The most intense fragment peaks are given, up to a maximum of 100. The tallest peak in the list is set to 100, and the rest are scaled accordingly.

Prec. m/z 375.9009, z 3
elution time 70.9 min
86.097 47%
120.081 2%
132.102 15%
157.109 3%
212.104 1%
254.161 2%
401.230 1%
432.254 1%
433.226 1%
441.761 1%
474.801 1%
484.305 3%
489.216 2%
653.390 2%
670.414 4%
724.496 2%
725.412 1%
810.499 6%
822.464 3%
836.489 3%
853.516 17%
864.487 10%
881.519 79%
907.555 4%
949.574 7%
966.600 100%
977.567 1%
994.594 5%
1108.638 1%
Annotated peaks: y1 (132.102), b2 (254.161), b3 (401.230), b5 (670.414), b7 (881.519), b8 (994.594), b5-NH3 (653.390), b7-NH3 (864.487), b7-H2O^2+ (432.254), b8-NH3 (977.567), a7 (853.516), a8 (966.600), internal PN (212.104), internal PFLRPN (725.412), imm L/I (86.097), imm F (120.081)
Shortlist:
1) RPFLRPNII [firm, 99%]
PTMs: none; Calculated mass: 1124.6818 Da; Bond coverage: 5 of 8; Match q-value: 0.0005; Organism: Homo sapiens; Observed mass: 1124.681 Da

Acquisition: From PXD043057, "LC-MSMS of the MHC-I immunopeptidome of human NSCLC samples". The sample under study is from Homo sapiens. Sample details: material: lung tumor tissue; clinical group: non-small cell lung carcinoma; extract: MHC class I immunoprecipitation (W6/32), eluted peptides. Digestion: none; peptides measured without protease treatment. Instrument: orbitrap.